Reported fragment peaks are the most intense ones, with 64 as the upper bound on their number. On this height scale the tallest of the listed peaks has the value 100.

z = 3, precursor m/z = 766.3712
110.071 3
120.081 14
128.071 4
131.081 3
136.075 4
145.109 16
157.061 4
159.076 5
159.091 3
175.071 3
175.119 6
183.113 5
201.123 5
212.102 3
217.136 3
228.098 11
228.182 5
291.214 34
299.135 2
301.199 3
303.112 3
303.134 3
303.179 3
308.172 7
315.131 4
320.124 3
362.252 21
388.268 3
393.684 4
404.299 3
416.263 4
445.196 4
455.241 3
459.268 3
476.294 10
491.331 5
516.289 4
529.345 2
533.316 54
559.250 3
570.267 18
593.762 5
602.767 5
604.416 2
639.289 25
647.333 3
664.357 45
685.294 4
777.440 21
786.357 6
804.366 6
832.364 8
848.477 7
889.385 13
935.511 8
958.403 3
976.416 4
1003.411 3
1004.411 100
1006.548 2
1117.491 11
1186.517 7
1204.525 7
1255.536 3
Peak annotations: y1 (291.214), y2 (362.252), y3 (476.294), y4 (533.316), y5 (664.357), y6 (777.440), y7 (848.477), y8 (935.511), y9 (1006.548), b1 (308.172), b2 (455.241), b3 (570.267), b4 (685.294), b5 (832.364), b6 (889.385), b7 (1004.411), b8 (1117.491), b9 (1204.525), y3-NH3 (459.268), y4-NH3 (516.289), y5-NH3 (647.333), b9-H2O (1186.517), a5 (804.366), a7 (976.416), SA-CO internal (131.081), SS-H2O internal (157.061), SA internal (159.076), SS internal (175.071), LS-H2O internal (183.113), LS internal (201.123), MGN internal (303.112), S(fo)FG internal (320.124), imm F (120.081), imm Y (136.075), cleaved tag (145.109)
ID: (itraq4)-YFDS(fo)FGDLSSASAIMGNAK(itraq4) (fair)
Observed mass: 2296.092 Da

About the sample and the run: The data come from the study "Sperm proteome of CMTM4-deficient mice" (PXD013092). Organism(s): Mus musculus. Experimental condition: material: sperm; itraq mix: Cmtm4 knockout and wild type. Proteins were subjected to digestion with trypsin. Measurements were performed with Q Exactive as the instrument.